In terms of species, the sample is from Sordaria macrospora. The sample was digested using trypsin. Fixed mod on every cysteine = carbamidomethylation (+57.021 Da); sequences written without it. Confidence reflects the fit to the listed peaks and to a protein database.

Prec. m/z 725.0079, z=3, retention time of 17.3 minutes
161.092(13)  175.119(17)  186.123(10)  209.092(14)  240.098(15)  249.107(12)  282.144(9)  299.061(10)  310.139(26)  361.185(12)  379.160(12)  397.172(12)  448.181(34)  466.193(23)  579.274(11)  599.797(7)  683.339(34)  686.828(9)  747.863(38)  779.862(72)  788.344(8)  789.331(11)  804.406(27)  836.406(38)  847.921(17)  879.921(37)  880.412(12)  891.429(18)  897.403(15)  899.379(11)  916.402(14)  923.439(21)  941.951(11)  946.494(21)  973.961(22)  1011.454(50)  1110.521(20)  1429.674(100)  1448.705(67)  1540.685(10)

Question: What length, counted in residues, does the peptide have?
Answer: 19 residues.

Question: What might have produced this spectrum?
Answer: EPTSSIEGSSPNRPQM[+15.9949]FHR (confidence 99%)

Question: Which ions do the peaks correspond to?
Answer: 175.12 y1; 599.80 y9++; 686.83 y11++; 1429.67 y12; 779.86 y13++; 836.41 y14++; 879.92 y15++; 923.44 y16++; 973.96 y17++; 747.86 y13-CH4SO++; 804.41 y14-CH4SO++; 847.92 y15-CH4SO++; 209.09 b2-H2O; 310.14 b3-H2O; 397.17 b4-H2O

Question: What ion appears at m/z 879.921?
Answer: The signal at m/z 879.921 is annotated y15++: the last 15 residues (SIEGSSPNRPQMFHR), charge 2+.

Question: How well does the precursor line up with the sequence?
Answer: The calculated m/z comes out at 725.0079, for an error of 0.0 ppm.